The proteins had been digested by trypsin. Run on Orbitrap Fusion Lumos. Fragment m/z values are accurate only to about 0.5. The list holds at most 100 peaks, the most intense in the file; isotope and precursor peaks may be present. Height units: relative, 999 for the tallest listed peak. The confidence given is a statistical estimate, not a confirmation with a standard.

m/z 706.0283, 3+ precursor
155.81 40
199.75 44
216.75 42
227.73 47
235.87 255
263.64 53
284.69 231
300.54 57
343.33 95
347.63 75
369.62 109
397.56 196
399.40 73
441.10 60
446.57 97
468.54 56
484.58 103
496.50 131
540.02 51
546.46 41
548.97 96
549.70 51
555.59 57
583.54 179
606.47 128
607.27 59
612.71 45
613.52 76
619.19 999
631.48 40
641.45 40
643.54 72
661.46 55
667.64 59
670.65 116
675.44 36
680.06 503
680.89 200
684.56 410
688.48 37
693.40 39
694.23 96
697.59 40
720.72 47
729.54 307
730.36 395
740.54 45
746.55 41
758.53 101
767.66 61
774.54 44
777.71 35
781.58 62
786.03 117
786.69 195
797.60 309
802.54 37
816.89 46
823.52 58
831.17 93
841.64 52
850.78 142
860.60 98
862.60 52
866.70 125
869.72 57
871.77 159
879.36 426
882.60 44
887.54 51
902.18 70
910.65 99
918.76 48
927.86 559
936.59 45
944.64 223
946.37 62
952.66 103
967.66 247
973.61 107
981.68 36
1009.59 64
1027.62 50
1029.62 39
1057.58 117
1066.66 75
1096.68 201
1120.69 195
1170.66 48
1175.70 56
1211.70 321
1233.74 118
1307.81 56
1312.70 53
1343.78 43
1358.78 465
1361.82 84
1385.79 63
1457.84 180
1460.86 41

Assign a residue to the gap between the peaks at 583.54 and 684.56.
They sit 101.02 apart, and that matches threonine (T) (residue mass 101.05).

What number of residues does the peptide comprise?
The peptide has 19 residues.

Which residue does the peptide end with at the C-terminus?
Arginine, written R.

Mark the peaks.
{"484.58": "y9^2", "548.97": "y10^2", "583.54": "y5", "606.47": "y11^2", "641.45": "b6-H2O", "680.06": "y12^2", "684.56": "y6", "729.54": "y13^2", "758.53": "b7 or b14-H2O^2", "797.60": "y7", "887.54": "b8-H2O", "910.65": "y8", "967.66": "y9", "1096.68": "y10", "1211.70": "y11", "1358.78": "y12", "1457.84": "y13"}

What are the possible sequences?
EFPGEVVFDEGLITHVTAR, 99%

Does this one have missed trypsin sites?
None present.